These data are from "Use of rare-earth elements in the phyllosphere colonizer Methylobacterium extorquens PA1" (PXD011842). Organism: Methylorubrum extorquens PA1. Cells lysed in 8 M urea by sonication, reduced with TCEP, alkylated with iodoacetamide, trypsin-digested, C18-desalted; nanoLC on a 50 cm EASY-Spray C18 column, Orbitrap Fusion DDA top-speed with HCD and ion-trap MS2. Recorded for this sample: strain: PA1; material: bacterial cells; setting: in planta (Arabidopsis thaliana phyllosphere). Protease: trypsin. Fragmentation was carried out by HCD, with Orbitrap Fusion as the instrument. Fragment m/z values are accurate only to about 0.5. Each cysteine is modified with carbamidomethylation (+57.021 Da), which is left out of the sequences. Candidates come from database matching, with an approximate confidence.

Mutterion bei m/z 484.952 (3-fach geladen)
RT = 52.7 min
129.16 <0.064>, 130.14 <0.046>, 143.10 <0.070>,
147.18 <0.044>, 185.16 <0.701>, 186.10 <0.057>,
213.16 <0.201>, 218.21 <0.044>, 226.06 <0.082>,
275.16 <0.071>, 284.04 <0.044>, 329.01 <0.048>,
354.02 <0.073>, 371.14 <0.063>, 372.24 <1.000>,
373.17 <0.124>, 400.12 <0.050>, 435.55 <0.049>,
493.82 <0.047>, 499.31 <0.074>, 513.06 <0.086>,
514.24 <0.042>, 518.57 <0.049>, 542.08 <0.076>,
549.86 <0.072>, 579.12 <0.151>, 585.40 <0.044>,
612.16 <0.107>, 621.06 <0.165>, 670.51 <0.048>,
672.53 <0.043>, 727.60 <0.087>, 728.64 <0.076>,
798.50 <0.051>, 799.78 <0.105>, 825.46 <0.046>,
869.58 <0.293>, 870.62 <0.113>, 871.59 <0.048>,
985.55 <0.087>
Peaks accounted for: 147.18 [y1 +K]; 218.21 [y2 +A]; 275.16 [y3 +G]; 372.24 [y4 +P]; 985.55 [y10]; 549.86 [y11²⁺ +L]; 585.40 [y12²⁺ +A]; 621.06 [y13²⁺ +A]; 670.51 [y14²⁺ +V]; 213.16 [b2 +LV]; 129.16 [y1-H2O]; 185.16 [a2]; 612.16 [y13-H2O²⁺ or y13-NH3²⁺]; 373.17 [y4+i]
Possible peptides:
  LVAALDAALKDPGAK - high, 99%
Modifications: none
Bonds covered: 9 of 14
Observed mass: 1451.834 Da
Residues whose order the peaks leave open: D6-D11